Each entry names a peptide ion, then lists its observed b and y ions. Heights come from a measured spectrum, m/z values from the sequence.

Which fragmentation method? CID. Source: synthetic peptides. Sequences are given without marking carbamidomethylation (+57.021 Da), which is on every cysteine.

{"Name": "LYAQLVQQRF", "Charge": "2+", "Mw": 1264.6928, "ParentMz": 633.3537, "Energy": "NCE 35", "data": [[578.305, 100, "y4"], [550.814, 87, "b9²⁺"], [677.373, 83, "y5"], [688.403, 52, "b6"], [450.246, 46, "y3"], [790.457, 44, "y6"], [989.553, 43, "y8"], [495.280, 41, "y8²⁺"], [589.334, 35, "b5"], [277.155, 26, "b2"], [322.187, 23, "y2"], [918.516, 23, "y7"], [816.461, 19, "b7"], [476.250, 17, "b4"], [348.192, 13, "b3"], [944.520, 13, "b8"], [576.812, 7, "y9²⁺"], [459.761, 6, "y7²⁺"], [1100.621, 2, "b9"]]}

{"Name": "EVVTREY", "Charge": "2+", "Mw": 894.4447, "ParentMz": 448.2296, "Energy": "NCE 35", "data": [[568.273, 100, "y4"], [182.081, 51, "y1"], [467.225, 49, "y3"], [334.174, 47, "y5²⁺"], [667.341, 34, "y5"], [311.124, 20, "y2"], [383.708, 19, "y6²⁺"], [293.171, 15, "b5²⁺"], [714.378, 11, "b6"], [229.118, 10, "b2"], [357.693, 6, "b6²⁺"], [585.336, 4, "b5"], [328.187, 3, "b3"], [429.234, 3, "b4"]]}

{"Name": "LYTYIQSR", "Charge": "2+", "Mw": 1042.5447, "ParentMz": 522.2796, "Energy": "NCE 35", "data": [[767.405, 100, "y6"], [277.155, 37, "b2"], [666.357, 26, "y5"], [503.294, 20, "y4"], [390.210, 16, "y3"], [378.202, 14, "b3"], [262.151, 8, "y2"], [654.350, 7, "b5"], [384.206, 5, "y6²⁺"], [782.408, 5, "b6"], [541.266, 4, "b4"], [465.738, 3, "y7²⁺"], [930.468, 3, "y7"], [869.440, 1, "b7"]]}

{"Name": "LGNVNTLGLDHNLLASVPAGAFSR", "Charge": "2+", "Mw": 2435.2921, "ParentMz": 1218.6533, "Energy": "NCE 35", "data": [[705.368, 100, "y7"], [962.505, 42, "y10"], [1439.775, 36, "y14"], [891.468, 34, "y9"], [1724.908, 30, "y17"], [1075.589, 24, "y11"], [1554.802, 22, "y15"], [1731.939, 22, "b17"], [1302.716, 20, "y13"], [1474.801, 20, "b14"], [1188.674, 18, "y12"], [1545.838, 18, "b15"], [804.436, 17, "y8"], [1076.579, 17, "y21²⁺"], [1134.590, 14, "b11"], [1361.717, 14, "b13"], [1027.045, 9, "y20²⁺"], [1632.870, 8, "b16"], [1248.633, 7, "b12"], [537.278, 6, "y5"], [997.531, 6, "b10"], [1667.886, 6, "y16"], [1837.992, 6, "y18"], [1133.601, 5, "y22²⁺"], [970.023, 3, "y19²⁺"], [409.219, 2, "y3"], [480.257, 2, "y4"], [608.315, 2, "y6"], [712.399, 2, "b7"], [866.473, 2, "b17²⁺"], [882.504, 2, "b9"], [919.500, 2, "y18²⁺"], [1900.029, 2, "b19"], [1939.040, 2, "y19"], [651.862, 1, "y13²⁺"], [769.420, 1, "b8"]]}

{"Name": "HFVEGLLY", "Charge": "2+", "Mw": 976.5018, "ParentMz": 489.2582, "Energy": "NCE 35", "data": [[796.435, 100, "b7"], [683.351, 40, "b6"], [182.081, 36, "y1"], [398.721, 28, "b7²⁺"], [295.165, 20, "y2"], [342.179, 2, "b6²⁺"], [384.203, 2, "b3"], [513.246, 1, "b4"]]}

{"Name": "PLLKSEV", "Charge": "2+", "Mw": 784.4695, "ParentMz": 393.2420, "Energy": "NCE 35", "data": [[575.340, 100, "y5"], [211.144, 31, "b2"], [688.424, 23, "y6"], [334.161, 13, "y3"], [462.256, 10, "y4"], [668.398, 9, "b6"], [324.228, 6, "b3"], [452.323, 3, "b4"], [539.355, 3, "b5"], [118.086, 2, "y1"]]}

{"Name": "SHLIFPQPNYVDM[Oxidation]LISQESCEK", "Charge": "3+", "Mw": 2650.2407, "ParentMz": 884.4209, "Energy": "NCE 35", "data": [[867.351, 100, "y7"], [836.414, 59, "b14²⁺"], [1065.022, 46, "b18²⁺"], [866.382, 41, "y14²⁺"], [914.908, 39, "y15²⁺"], [780.319, 35, "y6"], [1027.464, 34, "y17²⁺"], [823.446, 29, "b7"], [1108.538, 27, "b19²⁺"], [980.435, 26, "y8"], [1253.075, 24, "b21²⁺"], [523.218, 21, "y4"], [652.261, 21, "y5"], [598.335, 18, "b5"], [936.472, 17, "b16²⁺"], [1188.554, 16, "b20²⁺"], [599.306, 14, "b10²⁺"], [1000.501, 13, "b17²⁺"], [1100.998, 12, "y18²⁺"], [1355.582, 12, "y11"], [706.354, 10, "b12²⁺"], [809.360, 10, "y13²⁺"], [436.186, 9, "y3"], [451.266, 8, "b4"], [648.840, 8, "b11²⁺"], [892.956, 8, "b15²⁺"], [1093.519, 7, "y9"], [1214.082, 7, "y20²⁺"], [338.182, 6, "b3"], [1157.540, 5, "y19²⁺"], [1296.674, 5, "b11"], [620.781, 4, "y10²⁺"], [678.294, 4, "y11²⁺"], [727.829, 4, "y12²⁺"], [1197.605, 4, "b10"], [1454.650, 4, "y12"], [920.499, 3, "b8"], [1034.542, 3, "b9"], [1240.555, 3, "y10"], [1411.700, 3, "b12"], [276.155, 2, "y2"], [517.775, 2, "b9²⁺"], [695.388, 2, "b6"], [978.938, 2, "y16²⁺"], [547.263, 1, "y9²⁺"], [1282.612, 1, "y21²⁺"], [1671.820, 1, "b14"]]}